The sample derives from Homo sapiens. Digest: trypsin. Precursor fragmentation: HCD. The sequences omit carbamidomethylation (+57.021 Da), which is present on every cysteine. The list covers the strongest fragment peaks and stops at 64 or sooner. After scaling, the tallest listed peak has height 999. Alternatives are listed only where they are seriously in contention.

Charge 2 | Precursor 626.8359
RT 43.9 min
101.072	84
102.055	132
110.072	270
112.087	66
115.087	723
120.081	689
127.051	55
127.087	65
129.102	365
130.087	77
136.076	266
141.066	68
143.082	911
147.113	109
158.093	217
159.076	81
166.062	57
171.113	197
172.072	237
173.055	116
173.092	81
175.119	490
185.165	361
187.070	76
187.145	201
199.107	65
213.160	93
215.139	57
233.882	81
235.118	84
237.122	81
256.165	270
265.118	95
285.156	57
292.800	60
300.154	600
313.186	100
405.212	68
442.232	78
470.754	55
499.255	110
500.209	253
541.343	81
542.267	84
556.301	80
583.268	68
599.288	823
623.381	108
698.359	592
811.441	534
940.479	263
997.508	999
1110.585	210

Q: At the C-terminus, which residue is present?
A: Arginine, i.e. R.

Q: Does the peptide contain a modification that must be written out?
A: Yes (carbamylation on the N-terminus).

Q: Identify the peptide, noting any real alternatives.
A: (+43.01)-VIGELVGHTER, 99%

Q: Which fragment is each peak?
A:
175.12 y1 +R
405.21 y3 +TE
542.27 y4 +H
599.29 y5 +G
698.36 y6 +V
811.44 y7 +L
940.48 y8 +E
997.51 y9 +G
499.26 y9²⁺
1110.59 y10 +I
143.08 b1 +(+43.01)-V
256.17 b2 +I
313.19 b3 +G
442.23 b4 +E
158.09 y1-NH3
115.09 a1
159.08 int GE-CO
171.11 int IG
185.17 int LV-CO
187.07 int GE
213.16 int LV
300.15 int IGE
102.06 imm(E)
110.07 imm(H)
112.09 imm(R-NH3)

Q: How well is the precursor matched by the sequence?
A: The m/z calculates to 626.8359, so the error is +0.1 ppm.

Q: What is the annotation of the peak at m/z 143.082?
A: The m/z 143.082 peak is b1, meaning the first residue (V), charge 1+.

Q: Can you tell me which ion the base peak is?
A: m/z 997.508, ion y9, the last 9 residues (GELVGHTER), charge 1+.

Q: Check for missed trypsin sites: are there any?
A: None were missed.